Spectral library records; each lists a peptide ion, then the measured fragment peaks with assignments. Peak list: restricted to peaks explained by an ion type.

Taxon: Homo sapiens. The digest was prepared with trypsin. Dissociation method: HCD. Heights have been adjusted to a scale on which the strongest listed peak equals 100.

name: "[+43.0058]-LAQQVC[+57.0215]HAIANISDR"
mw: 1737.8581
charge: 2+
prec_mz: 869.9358
moz: [200.103, 228.134, 257.124, 328.161, 356.192, 377.177, 484.250, 490.263, 578.779, 583.318, 604.305, 628.311, 675.340, 683.831, 692.339, 747.367, 747.861, 756.370, 788.422, 791.889, 859.460, 861.422, 880.407, 951.443, 996.519, 1064.527, 1135.562, 1156.550, 1255.618, 1383.679, 1564.758]
RelativeIntensity: [11, 20, 20, 23, 26, 29, 32, 11, 14, 22, 21, 8, 62, 16, 17, 12, 32, 20, 45, 73, 54, 70, 15, 19, 53, 20, 8, 100, 46, 28, 10]
ann: ["internal AQ", "b2", "internal QQ", "internal AQQ", "b3", "y3", "b4", "y4", "y10²⁺", "b5", "y5", "y11²⁺", "y6", "y12-NH3²⁺", "y12²⁺", "y13-H2O²⁺", "y13-NH3²⁺", "y13²⁺", "y7", "y14²⁺", "y8", "precursor-NH3²⁺", "b7", "b8", "y9", "b9", "b10", "y10", "y11", "y12", "b14"]
Estimated confidence: near certain

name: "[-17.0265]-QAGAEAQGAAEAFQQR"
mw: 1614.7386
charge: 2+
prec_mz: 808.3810
moz: [120.082, 129.067, 155.082, 173.093, 175.120, 183.078, 200.104, 201.088, 212.104, 240.099, 257.125, 258.109, 272.126, 283.142, 303.178, 311.136, 329.148, 422.170, 431.239, 440.180, 493.206, 511.219, 544.268, 578.313, 649.346, 696.295, 778.387, 849.429, 920.460, 960.469, 977.487, 1088.528, 1105.540, 1176.578]
RelativeIntensity: [6, 16, 3, 3, 28, 6, 4, 14, 15, 6, 6, 23, 4, 55, 12, 74, 9, 4, 22, 56, 12, 27, 5, 19, 40, 35, 33, 56, 20, 6, 100, 21, 38, 29]
ann: ["imm F", "internal AG", "a2", "internal AE-CO", "y1", "b2", "internal AQ", "internal AE", "a3", "b3", "internal QQ", "internal GAE", "internal AEA", "a4", "y2", "b4", "internal EAQ", "b5-H2O", "y3", "b5", "b6-H2O", "b6", "y10-H2O²⁺", "y4", "y5", "b8", "y6", "y7", "y8", "y9-NH3", "y9", "y10-NH3", "y10", "y11"]
Estimated confidence: near certain